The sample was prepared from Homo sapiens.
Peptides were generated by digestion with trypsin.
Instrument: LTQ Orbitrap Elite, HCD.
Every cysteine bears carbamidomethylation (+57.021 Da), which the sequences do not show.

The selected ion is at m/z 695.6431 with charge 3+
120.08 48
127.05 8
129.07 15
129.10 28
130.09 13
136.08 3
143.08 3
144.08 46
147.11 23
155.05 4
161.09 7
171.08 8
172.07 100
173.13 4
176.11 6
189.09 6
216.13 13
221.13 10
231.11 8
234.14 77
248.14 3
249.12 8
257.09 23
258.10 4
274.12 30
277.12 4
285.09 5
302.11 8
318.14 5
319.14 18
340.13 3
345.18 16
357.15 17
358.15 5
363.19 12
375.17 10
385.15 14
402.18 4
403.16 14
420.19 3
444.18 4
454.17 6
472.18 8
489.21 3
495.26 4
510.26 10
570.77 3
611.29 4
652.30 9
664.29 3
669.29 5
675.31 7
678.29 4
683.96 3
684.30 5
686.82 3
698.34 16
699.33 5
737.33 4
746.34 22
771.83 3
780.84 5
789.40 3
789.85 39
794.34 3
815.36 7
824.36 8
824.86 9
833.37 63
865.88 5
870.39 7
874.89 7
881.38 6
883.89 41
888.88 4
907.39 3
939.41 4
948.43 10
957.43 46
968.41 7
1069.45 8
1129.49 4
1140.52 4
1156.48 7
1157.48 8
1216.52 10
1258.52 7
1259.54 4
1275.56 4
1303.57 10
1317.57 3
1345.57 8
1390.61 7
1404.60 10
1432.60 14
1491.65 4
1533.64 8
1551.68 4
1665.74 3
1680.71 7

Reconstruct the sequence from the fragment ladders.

The precursor appears at m/z 695.6431 with charge 3+; its neutral mass is 2083.907 Da.

Series: y; read from: C-terminus; start: water plus a proton (19.018):
y1 147.11: +128.09 = K
y2 234.14: +87.03 = S
y3 363.19: +129.05 = E
y4 510.26: +147.07 = F
y5 611.29: +101.03 = T
y6 698.34: +87.05 = S
y8 870.39: +172.05 = a gap that fits D + G (order open)
y10 1140.52: +270.13 = a gap that fits N + R (order open)
y12 1390.61: +250.09 = a gap that fits S + Y (order open)
y13 1491.65: +101.04 = T
Subtracting the last y ion from MH+: 593.26 = a stretch that the mass alone does not identify

b ions, from the N-terminus, starting at a proton (1.007):
b? 172.07: +171.06 = a gap that fits G + N (order open)
b? 319.14: +147.07 = F
b? 420.19: +101.05 = T

The complement of y 1491.65 lies 174.08 from b 420.19: maybe S + S

Combined: (171.06 Da)FT(174.08 Da)T(250.09 Da)(270.13 Da)(172.05 Da)STFESK. These steps give only the mass of each gap.

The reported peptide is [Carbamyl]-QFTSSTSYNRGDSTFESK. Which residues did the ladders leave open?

[Carbamyl]-Q weighs 171.064, for the gap of 171.06.
SS weighs 174.064, for the gap of 174.08.
SY weighs 250.095, for the gap of 250.09.
NR weighs 270.144, for the gap of 270.13.
GD weighs 172.048, for the gap of 172.05.
Total: 2083.908 Da calculated, 2083.907 Da from the precursor.

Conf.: highly likely, 85%
Ion assignments:
* 147.11 = y1
* 234.14 = y2
* 363.19 = y3
* 510.26 = y4
* 611.29 = y5
* 698.34 = y6
* 870.39 = y8
* 1140.52 = y10
* 570.77 = y10^2
* 652.30 = y11^2
* 1390.61 = y12
* 1491.65 = y13
* 746.34 = y13^2
* 789.85 = y14^2
* 1665.74 = y15
* 833.37 = y15^2
* 883.89 = y16^2
* 957.43 = y17^2
* 172.07 = b1
* 319.14 = b2
* 420.19 = b3
* 129.10 = y1-H2O
* 130.09 = y1-NH3
* 216.13 = y2-H2O
* 345.18 = y3-H2O
* 737.33 = y13-H2O^2
* 780.84 = y14-H2O^2
* 824.36 = y15-H2O^2
* 824.86 = y15-NH3^2
* 874.89 = y16-H2O^2
* 948.43 = y17-H2O^2
* 302.11 = b2-NH3
* 402.18 = b3-H2O
* 403.16 = b3-NH3
* 489.21 = b4-H2O
* 144.08 = a1
* 161.09 = int TS-CO
* 171.08 = int TS-H2O
* 189.09 = int TS
* 221.13 = int FT-CO
* 231.11 = int FT-H2O
* 249.12 = int FT
* 277.12 = int FE
* 120.08 = F immonium
* 136.08 = Y immonium